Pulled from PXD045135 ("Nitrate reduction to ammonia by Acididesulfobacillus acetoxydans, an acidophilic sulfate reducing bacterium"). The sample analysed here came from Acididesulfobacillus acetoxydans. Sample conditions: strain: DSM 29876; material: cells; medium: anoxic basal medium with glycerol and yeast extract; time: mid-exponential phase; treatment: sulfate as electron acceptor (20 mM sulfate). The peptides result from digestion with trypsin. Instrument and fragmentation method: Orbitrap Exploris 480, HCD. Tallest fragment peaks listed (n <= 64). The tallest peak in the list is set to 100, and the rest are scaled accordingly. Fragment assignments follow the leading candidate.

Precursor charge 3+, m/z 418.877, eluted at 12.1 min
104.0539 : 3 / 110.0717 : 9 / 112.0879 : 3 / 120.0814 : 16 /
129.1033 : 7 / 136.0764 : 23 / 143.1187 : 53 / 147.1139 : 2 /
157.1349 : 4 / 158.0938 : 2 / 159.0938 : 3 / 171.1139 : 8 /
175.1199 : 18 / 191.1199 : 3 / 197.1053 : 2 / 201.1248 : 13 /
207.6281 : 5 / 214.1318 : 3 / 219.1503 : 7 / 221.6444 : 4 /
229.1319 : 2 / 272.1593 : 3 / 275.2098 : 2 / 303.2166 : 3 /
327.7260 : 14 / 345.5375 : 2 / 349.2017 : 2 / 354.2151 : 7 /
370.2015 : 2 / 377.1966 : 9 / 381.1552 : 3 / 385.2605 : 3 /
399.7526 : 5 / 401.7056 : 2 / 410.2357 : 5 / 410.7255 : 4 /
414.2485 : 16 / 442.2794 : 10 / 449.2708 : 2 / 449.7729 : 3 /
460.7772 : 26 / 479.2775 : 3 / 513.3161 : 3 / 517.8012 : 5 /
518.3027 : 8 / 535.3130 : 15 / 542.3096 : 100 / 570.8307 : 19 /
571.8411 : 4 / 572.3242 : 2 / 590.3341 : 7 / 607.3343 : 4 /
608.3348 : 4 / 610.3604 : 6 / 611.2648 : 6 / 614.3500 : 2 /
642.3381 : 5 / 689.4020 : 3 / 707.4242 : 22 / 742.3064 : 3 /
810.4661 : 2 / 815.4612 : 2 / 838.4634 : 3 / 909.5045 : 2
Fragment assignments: 175.1199 -> y1 +R; 414.2485 -> y4 +PAA; 207.6281 -> y4++; 513.3161 -> y5 +V; 611.2648 -> b6; 742.3064 -> b7 +M; 158.0938 -> y1-NH3; 229.1319 -> y2-NH3; 104.0539 -> imm(M); 110.0717 -> imm(H); 112.0879 -> imm(R-NH3)
Match: AHMAEAMVPAAR
Estimated confidence: 90%
Modifications: none | Molecular formula: C52H87N17O15S2 | Monoisotopic mass: 1253.6009 Da | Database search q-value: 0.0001 | Order taken from the database: A1-A6, P9-A11